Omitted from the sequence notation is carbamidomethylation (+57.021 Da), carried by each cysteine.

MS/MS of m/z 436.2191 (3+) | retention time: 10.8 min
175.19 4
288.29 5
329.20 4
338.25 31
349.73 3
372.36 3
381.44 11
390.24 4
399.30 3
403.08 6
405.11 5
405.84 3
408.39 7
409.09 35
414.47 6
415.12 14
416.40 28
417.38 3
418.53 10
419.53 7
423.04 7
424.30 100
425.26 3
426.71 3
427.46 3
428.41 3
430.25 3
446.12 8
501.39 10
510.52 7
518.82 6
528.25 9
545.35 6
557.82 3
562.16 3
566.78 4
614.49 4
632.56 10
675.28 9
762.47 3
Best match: LREEM(+15.99)SEQIR
Conf.: confident, 99%
Could also be: none
Mods: oxidation on M5
Formula: C52H91N17O20S
Error: +0.6 ppm
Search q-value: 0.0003
Protein: Formate acetyltransferase (Amuc_1543, B2ULH7)
Position in protein: 222-231
Taxon: Akkermansia muciniphila
Precursor neutral mass: 1305.635 Da
Residues the ladder does not order: L1-E4
Assignments: 175.19: y1; 288.29: y2; 338.25: b5++; 390.24: y6++; 416.40: y3; 417.38: y3 13C; 501.39: b8-H2O++; 528.25: b4; 545.35: y4; 566.78: b9++; 632.56: y5; 675.28: b5; 762.47: b6

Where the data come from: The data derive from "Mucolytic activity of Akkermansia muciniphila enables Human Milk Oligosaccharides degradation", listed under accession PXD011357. The biological material was derived from Akkermansia muciniphila ATCC BAA-835. Cell pellets lysed in SDS/DTT buffer by sonication; 40 µg protein run on a Bis-Tris gel, each lane cut into 3 slices, in-gel trypsin digestion; nLC-MS/MS on LTQ-Orbitrap XL, MaxQuant label-free quantification. Sample conditions: strain: Muc T (ATCC BAA-835); material: cells; genotype: wild type; medium: basal medium with 0.5% purified mucin; time: 15 h. Proteolysis: trypsin. Acquired with CID fragmentation. The fragment scans are low resolution (about ±0.5 m/z).